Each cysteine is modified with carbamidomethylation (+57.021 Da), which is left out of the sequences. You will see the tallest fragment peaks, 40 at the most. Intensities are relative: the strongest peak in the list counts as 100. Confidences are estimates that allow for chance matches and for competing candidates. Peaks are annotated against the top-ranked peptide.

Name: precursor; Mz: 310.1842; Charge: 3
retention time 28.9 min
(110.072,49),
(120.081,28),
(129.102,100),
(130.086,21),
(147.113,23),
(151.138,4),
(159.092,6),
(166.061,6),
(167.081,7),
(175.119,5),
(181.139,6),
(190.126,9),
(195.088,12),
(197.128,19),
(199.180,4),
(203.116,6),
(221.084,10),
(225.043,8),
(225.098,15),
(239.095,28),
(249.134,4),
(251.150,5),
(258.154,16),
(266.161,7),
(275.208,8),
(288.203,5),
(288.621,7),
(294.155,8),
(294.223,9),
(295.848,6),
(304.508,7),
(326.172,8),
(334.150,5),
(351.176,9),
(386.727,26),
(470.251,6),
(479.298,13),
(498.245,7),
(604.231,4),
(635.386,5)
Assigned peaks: 110.072 H immonium | 120.081 F immonium | 129.102 a1 | 130.086 y1-NH3 | 147.113 y1 | 195.088 internal HG | 258.154 y7^3 | 266.161 a2 | 275.208 y2 | 294.155 b2 | 304.508 p-NH3^3 | 351.176 b3 | 386.727 y7^2 | 479.298 y4 | 635.386 y6
Candidate peptides: {"(carb)-IHGVGFKK": "99%"}
Mods: carbamylation on the N-terminus
Chemical formula: C43H69N13O10
Calculated monoisotopic mass: 927.5290 Da
Error: +1.9 ppm
Explained intensity: 63%
Species: Homo sapiens
Neutral mass: 927.531 Da

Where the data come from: Taxonomy: Homo sapiens. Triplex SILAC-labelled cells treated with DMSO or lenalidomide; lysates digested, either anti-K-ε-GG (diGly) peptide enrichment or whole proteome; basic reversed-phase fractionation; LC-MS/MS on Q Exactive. Conditions of this sample: extract: whole proteome; method: triplex SILAC (light/medium/heavy), basic reversed-phase fractionation, Q Exactive; silac mix: light DMSO, medium lenalidomide 1 uM, heavy lenalidomide 10 uM; fraction: 05. Proteolytic enzyme: trypsin. Peptides were fragmented with HCD.